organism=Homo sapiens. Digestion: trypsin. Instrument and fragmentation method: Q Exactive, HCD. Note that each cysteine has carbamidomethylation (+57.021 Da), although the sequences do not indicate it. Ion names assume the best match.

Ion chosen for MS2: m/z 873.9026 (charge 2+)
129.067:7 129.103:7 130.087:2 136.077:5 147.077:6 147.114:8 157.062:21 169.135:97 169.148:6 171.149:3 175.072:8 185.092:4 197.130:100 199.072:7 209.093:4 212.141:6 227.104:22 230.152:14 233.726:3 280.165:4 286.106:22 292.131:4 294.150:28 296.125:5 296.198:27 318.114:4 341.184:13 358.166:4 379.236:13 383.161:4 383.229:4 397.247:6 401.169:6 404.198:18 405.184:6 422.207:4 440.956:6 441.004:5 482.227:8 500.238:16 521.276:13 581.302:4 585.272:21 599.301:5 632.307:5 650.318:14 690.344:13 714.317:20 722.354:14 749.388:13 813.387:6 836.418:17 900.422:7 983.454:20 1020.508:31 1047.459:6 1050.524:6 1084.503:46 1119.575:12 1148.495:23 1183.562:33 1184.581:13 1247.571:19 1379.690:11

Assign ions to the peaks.
147.114,y1 +K
294.150,y2 +M[Oxidation]
422.207,y3 +Q
585.272,y4 +Y
714.317,y5 +E
813.387,y6 +V
900.422,y7 +S
1047.459,y8 +M[Oxidation]
1148.495,y9 +T
1247.571,y10 +V
722.354,y12^2 +PV
175.072,b2 +SS
401.169,b4 +EP
500.238,b5 +V
599.301,b6 +V
129.103,y1-18
130.087,y1-17
230.152,y2-64
404.198,y3-18
405.184,y3-17
521.276,y4-64
650.318,y5-64
749.388,y6-64
836.418,y7-64
983.454,y8-64
1084.503,y9-64
1379.690,y12-64
157.062,b2-18
286.106,b3-18
383.161,b4-18
482.227,b5-18
581.302,b6-18
147.077,a2
296.198,internal-PVV
397.247,internal-PVVT
136.077,imm. Y

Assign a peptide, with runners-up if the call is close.
SSEPVVTM[Oxidation]SVEYQM[Oxidation]K
Match confidence: 99%

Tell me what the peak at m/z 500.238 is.
The annotation at m/z 500.238 is b5, which stands for the first 5 residues (SSEPV), charge 1+.

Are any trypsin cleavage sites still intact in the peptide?
There are none.

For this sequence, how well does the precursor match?
Calculation gives m/z 873.8999, hence an error of +3.1 ppm.

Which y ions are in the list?
y1, y2, y3, y4, y5, y6, y7, y8, y9, y10 and y12.